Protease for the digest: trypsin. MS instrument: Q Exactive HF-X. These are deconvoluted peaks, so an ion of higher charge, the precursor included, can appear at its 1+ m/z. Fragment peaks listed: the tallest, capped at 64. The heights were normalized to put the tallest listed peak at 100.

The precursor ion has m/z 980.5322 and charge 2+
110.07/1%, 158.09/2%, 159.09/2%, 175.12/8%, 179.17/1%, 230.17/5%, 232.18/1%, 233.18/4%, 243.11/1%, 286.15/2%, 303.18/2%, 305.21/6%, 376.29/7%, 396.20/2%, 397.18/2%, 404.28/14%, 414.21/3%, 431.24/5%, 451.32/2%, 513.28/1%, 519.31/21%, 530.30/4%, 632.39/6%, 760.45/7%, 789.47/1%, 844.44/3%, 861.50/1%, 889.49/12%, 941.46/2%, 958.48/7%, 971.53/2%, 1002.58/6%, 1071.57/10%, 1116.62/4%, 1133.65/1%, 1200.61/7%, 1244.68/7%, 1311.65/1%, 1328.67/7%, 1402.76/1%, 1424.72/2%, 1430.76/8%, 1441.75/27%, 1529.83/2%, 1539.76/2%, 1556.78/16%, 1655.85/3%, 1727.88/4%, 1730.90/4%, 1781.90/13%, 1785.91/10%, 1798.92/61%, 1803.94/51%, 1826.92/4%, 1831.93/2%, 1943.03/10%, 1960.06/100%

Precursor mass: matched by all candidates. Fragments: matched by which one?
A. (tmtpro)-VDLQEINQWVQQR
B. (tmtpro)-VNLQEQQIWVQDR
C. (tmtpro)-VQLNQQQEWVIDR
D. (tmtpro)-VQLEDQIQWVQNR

A ((tmtpro)-VDLQEINQWVQQR).

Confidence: 99%
Annotated peaks:
1960.06 → precursor
1441.75 → y11
519.31 → b2
1556.78 → y12
404.28 → b1
889.49 → b5
1071.57 → y8
175.12 → y1
1430.76 → b9
376.29 → a1
958.48 → y7
1244.68 → b8
1328.67 → y10
1200.61 → y9
760.45 → b4
305.21 → cleaved tag
1002.58 → b6
632.39 → b3
431.24 → y3
530.30 → y4
1116.62 → b7
844.44 → y6
414.21 → y3-NH3
303.18 → y2
159.09 → immonium W
286.15 → y2-NH3
1529.83 → b10
971.53 → precursor-H2O^2
1539.76 → y12-NH3
1424.72 → y11-NH3
158.09 → y1-NH3
941.46 → y7-NH3
861.50 → a5
243.11 → int(NQ)
513.28 → y4-NH3
1402.76 → a9
1311.65 → y10-NH3